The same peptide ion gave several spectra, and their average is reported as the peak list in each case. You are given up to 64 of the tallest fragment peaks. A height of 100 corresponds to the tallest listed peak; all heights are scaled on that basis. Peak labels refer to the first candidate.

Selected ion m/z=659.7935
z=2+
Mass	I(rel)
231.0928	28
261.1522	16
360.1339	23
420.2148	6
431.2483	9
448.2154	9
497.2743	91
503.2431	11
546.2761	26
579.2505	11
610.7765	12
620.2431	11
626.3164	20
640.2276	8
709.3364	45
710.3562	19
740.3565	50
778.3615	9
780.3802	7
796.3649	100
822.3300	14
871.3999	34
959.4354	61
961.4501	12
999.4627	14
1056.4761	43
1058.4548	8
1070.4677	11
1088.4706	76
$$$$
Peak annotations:
261.15 y2 +NK
431.25 y4 +AV
546.28 y5 +D
709.34 y6 +Y
796.36 y7 +S
959.44 y8 +Y
1088.47 y9 +E
231.09 b2 +TE
360.13 b3 +E
778.36 y7-H2O
1070.47 y9-H2O
Putative peptide: TEEYSYDAVNK
Est. probability: 0.99
PTMs: none | Formula: C57H83N13O23 | Share of listed intensity explained: 51%

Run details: The sample comes from Zea mays. Fragmentation = CID.